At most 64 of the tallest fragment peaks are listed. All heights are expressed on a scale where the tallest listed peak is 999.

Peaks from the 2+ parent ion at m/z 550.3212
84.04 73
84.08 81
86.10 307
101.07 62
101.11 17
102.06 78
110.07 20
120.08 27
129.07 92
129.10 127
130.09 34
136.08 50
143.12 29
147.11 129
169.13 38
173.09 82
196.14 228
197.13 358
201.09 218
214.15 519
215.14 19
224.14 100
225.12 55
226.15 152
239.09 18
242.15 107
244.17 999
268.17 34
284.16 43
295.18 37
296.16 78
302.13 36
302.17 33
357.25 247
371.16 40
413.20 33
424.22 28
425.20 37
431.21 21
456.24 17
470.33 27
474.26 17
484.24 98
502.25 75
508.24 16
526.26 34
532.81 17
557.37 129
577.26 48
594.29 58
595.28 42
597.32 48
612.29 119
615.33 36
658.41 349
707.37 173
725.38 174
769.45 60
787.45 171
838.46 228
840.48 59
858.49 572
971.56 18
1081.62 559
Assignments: y1 (147.11); y2 (244.17); y3 (357.25); y4 (470.33); y5 (557.37); y6 (658.41); y7 (787.45); y8 (858.49); b2 (242.15); y1-H2O (129.10); y1-NH3 (130.09); y2-H2O (226.15); y7-H2O (769.45); y8-H2O (840.48); b2-H2O (224.14); b2-NH3 (225.12); b3-H2O (295.18); b3-NH3 (296.16); b4-H2O (424.22); b4-NH3 (425.20); b6-H2O (612.29); b7-H2O (725.38); b8-H2O (838.46); a1 (101.07); a2 (214.15); internal-AE-CO (173.09); internal-AE (201.09); internal-TSI-H2O (284.16); internal-AET (302.13); internal-TSI (302.17); internal-ETSI (431.21); E-H2O immonium (84.04); K-NH3 immonium (84.08); L/I immonium (86.10); K immonium (101.11); E immonium (102.06)
Shortlist:
#1 QIAETSILPK (near certain)
Modified residues: none | Calculated monoisotopic mass: 1098.6285 Da | Explained intensity: 71% | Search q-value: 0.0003 | Protein: 6-phosphogluconolactonase (SAMN05444388_105195, A0A1M5P155) | Position in protein: 252-261 | Organism: Flavobacterium johnsoniae | Measured neutral mass: 1098.628 Da

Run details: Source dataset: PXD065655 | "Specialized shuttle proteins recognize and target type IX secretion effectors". The sample derives from Flavobacterium johnsoniae. The study asks which PorP/SprF-like shuttle proteins recognize Type B C-terminal domains (CTDs) of type IX secretion substrates in Flavobacterium johnsoniae. Strains producing sfGFP fused to various CTDs, or periplasmic sfGFP as a control, were cross-linked and anti-GFP pull-downs were analysed by label-free quantitative proteomics, with three biological replicates each injected three times. Conditions of this sample: strain: CJ1827 (streptomycin-resistant derivative of ATCC 17061); material: cell lysate; medium: Casitone Yeast Extract (CYE); extract: anti-GFP co-immunoprecipitation after DSSO cross-linking. The digestion used trypsin. Mass spectrometer used: Q Exactive Plus. Fragment m/z values are singly charged equivalents where a charge could be assigned, and as recorded otherwise.